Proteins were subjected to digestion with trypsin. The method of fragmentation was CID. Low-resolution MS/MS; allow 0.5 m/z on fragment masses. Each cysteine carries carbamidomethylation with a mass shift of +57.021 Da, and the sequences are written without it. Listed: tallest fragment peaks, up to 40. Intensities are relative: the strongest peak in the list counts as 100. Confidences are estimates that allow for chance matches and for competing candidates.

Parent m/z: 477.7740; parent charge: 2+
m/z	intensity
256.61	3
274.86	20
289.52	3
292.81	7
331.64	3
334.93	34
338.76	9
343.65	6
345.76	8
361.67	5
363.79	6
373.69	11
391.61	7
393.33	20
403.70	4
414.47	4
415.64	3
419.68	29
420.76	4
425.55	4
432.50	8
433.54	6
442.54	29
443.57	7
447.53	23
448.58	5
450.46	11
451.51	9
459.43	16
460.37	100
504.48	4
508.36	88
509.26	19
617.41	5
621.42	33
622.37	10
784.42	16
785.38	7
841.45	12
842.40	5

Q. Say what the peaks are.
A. [(508.36, "y(4)"), (621.42, "y(5)"), (784.42, "y(6)"), (841.45, "y(7)"), (447.53, "b(4)"), (504.48, "b(5)"), (617.41, "b(6)"), (448.58, "b(4) iso1"), (509.26, "y(4) iso1"), (622.37, "y(5) iso1"), (785.38, "y(6) iso1"), (842.40, "y(7) iso1")]

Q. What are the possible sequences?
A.
1) LGYIGLYR, probability 0.99